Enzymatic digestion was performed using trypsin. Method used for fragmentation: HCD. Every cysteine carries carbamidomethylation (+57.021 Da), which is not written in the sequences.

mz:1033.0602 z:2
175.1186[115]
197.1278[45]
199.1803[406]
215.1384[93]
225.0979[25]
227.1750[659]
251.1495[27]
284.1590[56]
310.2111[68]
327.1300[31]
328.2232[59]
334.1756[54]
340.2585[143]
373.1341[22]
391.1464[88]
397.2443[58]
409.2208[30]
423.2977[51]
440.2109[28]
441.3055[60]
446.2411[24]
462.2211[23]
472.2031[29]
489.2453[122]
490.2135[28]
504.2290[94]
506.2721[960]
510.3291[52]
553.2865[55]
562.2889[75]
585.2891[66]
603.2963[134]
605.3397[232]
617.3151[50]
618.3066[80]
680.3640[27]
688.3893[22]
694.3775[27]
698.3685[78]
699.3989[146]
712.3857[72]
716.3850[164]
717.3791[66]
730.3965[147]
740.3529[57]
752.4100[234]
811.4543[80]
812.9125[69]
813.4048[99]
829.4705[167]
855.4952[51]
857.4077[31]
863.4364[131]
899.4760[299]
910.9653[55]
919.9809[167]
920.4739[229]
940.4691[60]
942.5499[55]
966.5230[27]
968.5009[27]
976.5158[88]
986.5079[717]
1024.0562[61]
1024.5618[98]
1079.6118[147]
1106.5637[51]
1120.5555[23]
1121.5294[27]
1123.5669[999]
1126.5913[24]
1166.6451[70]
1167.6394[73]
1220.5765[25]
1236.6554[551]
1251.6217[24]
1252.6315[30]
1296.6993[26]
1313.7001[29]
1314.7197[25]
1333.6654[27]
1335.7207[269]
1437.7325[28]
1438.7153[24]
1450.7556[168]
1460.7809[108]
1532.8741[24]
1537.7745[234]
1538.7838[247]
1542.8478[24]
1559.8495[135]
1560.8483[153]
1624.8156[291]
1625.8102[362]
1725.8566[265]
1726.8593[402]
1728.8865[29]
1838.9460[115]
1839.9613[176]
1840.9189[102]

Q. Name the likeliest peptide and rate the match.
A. ILLTSSDVIHSFFVPSFR
Estimated confidence: secure, 99%

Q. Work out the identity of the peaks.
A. 175.1186 [y1], 197.1278 [int. VP], 199.1803 [a2], 215.1384 [int. LT], 225.0979 [int. HS], 227.1750 [b2], 251.1495 [int. IH], 284.1590 [int. VPS], 310.2111 [int. LLT-H2O], 328.2232 [int. LLT], 340.2585 [b3], 391.1464 [int. TSSD], 409.2208 [y3], 423.2977 [b4-H2O], 441.3055 [b4], 489.2453 [y4-NH3], 506.2721 [y4], 510.3291 [b5-H2O], 553.2865 [y9-H2O++], 562.2889 [y9++], 605.3397 [y5], 712.3857 [b7-H2O], 730.3965 [b7], 752.4100 [y6], 811.4543 [b8-H2O], 812.9125 [y14++], 829.4705 [b8], 863.4364 [y15++], 899.4760 [y7], 910.9653 [y16-H2O++], 919.9809 [y16++], 942.5499 [b9], 968.5009 [y8-H2O], 976.5158 [y17++], 986.5079 [y8], 1024.0562 [p-H2O++], 1024.5618 [p-H2O++ M+1], 1079.6118 [b10], 1123.5669 [y9], 1166.6451 [b11], 1167.6394 [b11 M+1], 1236.6554 [y10], 1313.7001 [b12], 1335.7207 [y11], 1450.7556 [y12], 1460.7809 [b13], 1537.7745 [y13], 1538.7838 [y13 M+1], 1559.8495 [b14], 1560.8483 [b14 M+1], 1624.8156 [y14], 1625.8102 [y14 M+1], 1725.8566 [y15], 1726.8593 [y15 M+1], 1838.9460 [y16], 1839.9613 [y16 M+1]

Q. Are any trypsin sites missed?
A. None present.

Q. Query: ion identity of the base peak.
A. m/z 1123.5669 is y9: the last 9 residues (HSFFVPSFR), charge 1+.

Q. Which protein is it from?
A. Cytochrome c oxidase subunit 2 (AZI85_11405, A0A150WCA8, Bdellovibrio bacteriovorus), residues 140 to 157; the same sequence is also encoded elsewhere (other genes: 2).